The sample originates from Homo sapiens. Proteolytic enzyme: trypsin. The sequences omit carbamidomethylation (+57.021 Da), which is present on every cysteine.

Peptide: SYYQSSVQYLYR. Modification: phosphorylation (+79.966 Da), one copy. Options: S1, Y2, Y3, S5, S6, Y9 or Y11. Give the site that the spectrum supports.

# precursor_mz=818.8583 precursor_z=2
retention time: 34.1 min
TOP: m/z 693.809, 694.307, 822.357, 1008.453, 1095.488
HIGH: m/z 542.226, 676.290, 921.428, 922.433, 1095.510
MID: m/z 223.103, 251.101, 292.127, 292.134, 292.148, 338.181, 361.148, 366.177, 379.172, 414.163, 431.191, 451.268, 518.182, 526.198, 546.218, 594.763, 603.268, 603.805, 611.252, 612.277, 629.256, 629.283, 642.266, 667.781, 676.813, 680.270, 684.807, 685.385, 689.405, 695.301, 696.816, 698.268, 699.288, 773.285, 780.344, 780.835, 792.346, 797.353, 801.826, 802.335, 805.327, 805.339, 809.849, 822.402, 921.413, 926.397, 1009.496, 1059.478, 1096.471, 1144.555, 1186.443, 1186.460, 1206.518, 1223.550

Y9 is the modified position, so the peptide reads SYYQSSVQY(ph)LYR. The signal assigned to y2 at 338.181, y3 at 451.268 and b9 at 1186.443 is compatible with Y9 and not with Y11. The evidence from y4 at 694.307, y5 at 822.357 and y6 at 921.428 fits Y9 and not S6. The ion evidence from y4 at 694.307, y5 at 822.357 and y7 at 1008.453 matches a modified Y9 and not a modification on S5.

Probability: 0.99
Ion assignments: 338.181 (y2); 451.268 (y3); 694.307 (y4); 822.357 (y5); 921.428 (y6); 1008.453 (y7); 1095.488 (y8); 1223.550 (y9); 612.277 (y9++); 693.809 (y10++); 251.101 (b2); 414.163 (b3); 542.226 (b4); 629.256 (b5); 1186.443 (b9); 676.290 (y4-H2O); 805.327 (y5-NH3); 1206.518 (y9-NH3); 603.268 (y9-H2O++); 684.807 (y10-H2O++); 611.252 (b5-H2O); 698.268 (b6-H2O); 797.353 (b7-H2O); 926.397 (b8-NH3); 223.103 (a2); 809.849 (p-H2O++); 922.433 (y6 iso1)